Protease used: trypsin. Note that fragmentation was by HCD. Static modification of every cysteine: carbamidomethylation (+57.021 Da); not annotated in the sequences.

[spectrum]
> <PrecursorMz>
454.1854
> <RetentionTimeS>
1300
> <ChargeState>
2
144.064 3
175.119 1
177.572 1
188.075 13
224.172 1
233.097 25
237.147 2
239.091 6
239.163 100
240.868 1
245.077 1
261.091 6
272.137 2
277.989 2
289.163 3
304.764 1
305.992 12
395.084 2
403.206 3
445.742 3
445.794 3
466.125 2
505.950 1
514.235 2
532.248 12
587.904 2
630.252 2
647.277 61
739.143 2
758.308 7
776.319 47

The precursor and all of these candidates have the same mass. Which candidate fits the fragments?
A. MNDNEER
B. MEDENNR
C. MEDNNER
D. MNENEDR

Candidate B, MEDENNR. Count of matched b and y ions: 2 for A, 7 for B, 5 for C and 2 for D.

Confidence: confident
Marked peaks: 175.119 is y1 | 289.163 is y2 | 403.206 is y3 | 532.248 is y4 | 647.277 is y5 | 776.319 is y6 | 261.091 is b2 | 272.137 is y2-NH3 | 514.235 is y4-H2O | 630.252 is y5-NH3 | 758.308 is y6-H2O | 233.097 is a2 | 245.077 is int(ED)